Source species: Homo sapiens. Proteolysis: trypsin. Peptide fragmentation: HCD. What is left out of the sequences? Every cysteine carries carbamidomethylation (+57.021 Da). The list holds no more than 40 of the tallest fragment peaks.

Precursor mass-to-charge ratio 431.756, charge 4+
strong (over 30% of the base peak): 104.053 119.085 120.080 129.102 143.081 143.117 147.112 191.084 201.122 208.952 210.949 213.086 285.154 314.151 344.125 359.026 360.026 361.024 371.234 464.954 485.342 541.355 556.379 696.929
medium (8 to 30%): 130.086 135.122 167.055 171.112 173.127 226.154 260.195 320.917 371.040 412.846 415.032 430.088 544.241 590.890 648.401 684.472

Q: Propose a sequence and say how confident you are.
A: ISMPDVGLNLKAPKLK
Reliability: high, 99%

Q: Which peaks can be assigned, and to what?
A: y1 at 147.112 | y2 at 260.195 | y4 at 485.342 | y5 at 556.379 | y6 at 684.472 | y10 2+ at 541.355 | y11 2+ at 590.890 | y12 2+ at 648.401 | y13 2+ at 696.929 | y13 3+ at 464.954 | b2 at 201.122 | b5 at 544.241 | y1-H2O at 129.102 | y1-NH3 at 130.086 | b3-H2O at 314.151 | a2 at 173.127 | int(GLN) at 285.154 | int(MPD) at 344.125 | immonium M at 104.053

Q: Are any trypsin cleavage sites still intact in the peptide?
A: 2 found, after K11 and K14.

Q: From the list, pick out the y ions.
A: y1, y2, y4, y5, y6, y10, y11, y12 and y13.

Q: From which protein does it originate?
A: Neuroblast differentiation-associated protein AHNAK (AHNAK, Q09666), residues 1579 to 1594.